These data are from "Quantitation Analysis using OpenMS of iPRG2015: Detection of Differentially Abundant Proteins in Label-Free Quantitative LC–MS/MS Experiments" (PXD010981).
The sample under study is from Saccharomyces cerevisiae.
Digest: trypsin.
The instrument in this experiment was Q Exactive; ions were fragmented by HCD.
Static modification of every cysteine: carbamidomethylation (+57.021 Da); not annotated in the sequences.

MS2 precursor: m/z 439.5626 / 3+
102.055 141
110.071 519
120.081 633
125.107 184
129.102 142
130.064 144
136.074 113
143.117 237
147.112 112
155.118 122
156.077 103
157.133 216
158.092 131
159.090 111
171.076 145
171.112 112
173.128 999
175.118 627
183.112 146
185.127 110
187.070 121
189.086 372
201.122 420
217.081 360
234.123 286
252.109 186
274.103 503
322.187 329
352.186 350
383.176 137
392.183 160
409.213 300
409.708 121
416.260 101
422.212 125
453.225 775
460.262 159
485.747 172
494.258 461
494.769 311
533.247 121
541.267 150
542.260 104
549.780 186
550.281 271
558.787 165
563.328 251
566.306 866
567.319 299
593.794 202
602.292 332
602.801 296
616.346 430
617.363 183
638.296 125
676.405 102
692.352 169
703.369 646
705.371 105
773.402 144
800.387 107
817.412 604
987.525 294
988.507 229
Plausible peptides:
#1 LSEGLNHLMFR [very strong, 99%]
Elemental formula: C58H93N17O16S; Mass error: -3.6 ppm; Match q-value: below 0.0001; Protein match: Chromatin structure-remodeling complex subunit RSC4 (RSC4, Q02206); Taxon: Saccharomyces cerevisiae; Observed mass: 1315.666 Da
Annotation:
102.055 Imm-E
110.071 Imm-H
120.081 Imm-F
143.117 int(GL-CO)
158.092 y1-NH3
171.112 int(GL)
173.128 a2
175.118 y1
183.112 b2-H2O
187.070 int(EG)
189.086 int(SE-CO)
201.122 b2
217.081 int(SE)
252.109 int(NH)
274.103 int(SEG)
322.187 y2
352.186 y5(2+)
409.213 y6(2+)
422.212 int(GLNH)
453.225 y3
485.747 y8-NH3(2+)
494.258 y8(2+)
549.780 y9-H2O(2+)
550.281 y9-NH3(2+)
558.787 y9(2+)
566.306 y4
593.794 y10-NH3(2+)
602.292 y10(2+)
703.369 y5
800.387 y6-NH3
817.412 y6
987.525 y8